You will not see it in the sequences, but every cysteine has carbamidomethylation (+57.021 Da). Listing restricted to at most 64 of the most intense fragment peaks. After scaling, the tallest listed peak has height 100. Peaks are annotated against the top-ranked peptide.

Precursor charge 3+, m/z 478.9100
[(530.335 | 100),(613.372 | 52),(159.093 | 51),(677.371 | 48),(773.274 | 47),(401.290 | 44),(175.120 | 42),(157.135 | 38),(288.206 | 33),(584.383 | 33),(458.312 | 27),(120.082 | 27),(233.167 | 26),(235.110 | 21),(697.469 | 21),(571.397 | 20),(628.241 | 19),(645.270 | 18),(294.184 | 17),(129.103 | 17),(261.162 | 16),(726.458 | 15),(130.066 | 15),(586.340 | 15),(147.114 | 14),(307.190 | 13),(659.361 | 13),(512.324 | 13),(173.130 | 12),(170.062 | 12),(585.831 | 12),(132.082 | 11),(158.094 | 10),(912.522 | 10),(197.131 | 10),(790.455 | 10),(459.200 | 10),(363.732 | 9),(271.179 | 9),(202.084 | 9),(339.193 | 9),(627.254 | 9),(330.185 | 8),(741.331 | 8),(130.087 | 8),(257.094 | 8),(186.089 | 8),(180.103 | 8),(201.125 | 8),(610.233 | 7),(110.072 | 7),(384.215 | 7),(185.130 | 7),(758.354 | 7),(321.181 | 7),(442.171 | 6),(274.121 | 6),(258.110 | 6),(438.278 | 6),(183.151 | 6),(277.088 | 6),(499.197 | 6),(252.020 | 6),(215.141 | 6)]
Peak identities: 175.120 y1 | 288.206 y2 | 401.290 y3 | 530.335 y4 | 677.371 y5 | 339.193 y5²⁺ | 790.455 y6 | 274.121 b2 | 459.200 b4 | 645.270 b6 | 758.354 b7 | 158.094 y1-NH3 | 271.179 y2-NH3 | 512.324 y4-H2O | 613.372 y5-CH4SO | 659.361 y5-H2O | 307.190 y5-CH4SO²⁺ | 330.185 y5-H2O²⁺ | 726.458 y6-CH4SO | 912.522 y8-CH4SO | 499.197 b5-NH3 | 627.254 b6-H2O | 628.241 b6-NH3 | 741.331 b7-NH3 | 186.089 int NA | 202.084 int SN | 258.110 int AGE | 277.088 int M(+15.99)E | 159.093 immonium W
Putative IDs:
1. WSNAGELM(+15.99)ELIR	near certain, 99%
Modifications: oxidation on M8
Formula: C62H99N17O20S
Calculated monoisotopic mass: 1433.6973 Da
Source protein: Translation initiation factor eIF2B subunit beta (EIF2B2, P49770)
Protein's organism: Homo sapiens
Observed mass: 1433.708 Da

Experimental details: This sample is of Homo sapiens origin. The protease used was trypsin. Fragmentation technique: HCD.